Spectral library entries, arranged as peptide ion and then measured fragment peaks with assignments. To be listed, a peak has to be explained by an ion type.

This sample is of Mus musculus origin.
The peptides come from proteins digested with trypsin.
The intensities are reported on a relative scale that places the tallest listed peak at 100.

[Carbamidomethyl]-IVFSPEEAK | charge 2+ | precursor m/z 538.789
(242.182) 3 (a2)
(330.128) 3 (int(EEA))
(347.195) 4 (y3)
(356.145) 5 (int(PEE))
(417.246) 5 (b3)
(476.236) 4 (y4)
(504.285) 8 (b4)
(555.273) 4 (y5-18)
(573.288) 63 (y5)
(583.334) 3 (b5-18)
(660.315) 14 (y6)
(789.378) 12 (y7-18)
(807.385) 100 (y7)
(906.448) 11 (y8)
Certainty: 90%

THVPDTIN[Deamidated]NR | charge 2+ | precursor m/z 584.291
(289.162) 4 (y2)
(338.181) 10 (b3)
(387.160) 3 (y3-17)
(404.188) 2 (y3)
(542.248) 2 (int(PDTIN[Deamidated]))
(601.285) 3 (y5-17)
(618.320) 7 (y5)
(733.343) 8 (y6)
(812.386) 3 (y7-18)
(830.393) 100 (y7)
(879.421) 2 (b8)
(929.462) 24 (y8)
Certainty: 99%

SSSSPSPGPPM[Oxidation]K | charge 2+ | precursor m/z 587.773
(321.670) 17 (y6(2+))
(331.127) 11 (b4-18)
(436.221) 7 (int(PSPGP))
(457.225) 9 (y9(2+))
(488.252) 17 (y4)
(496.219) 12 (int(PGPPM[Oxidation]))
(533.217) 9 (b6)
(545.274) 13 (y5)
(578.329) 30 (y6-64)
(578.771) 10 (p-18(2+))
(642.328) 100 (y6)
(665.358) 21 (y7-64)
(687.287) 13 (b8)
(729.358) 25 (y7)
(762.408) 94 (y8-64)
(826.408) 64 (y8)
(913.449) 7 (y9)
(1000.459) 21 (y10)
Certainty: 90%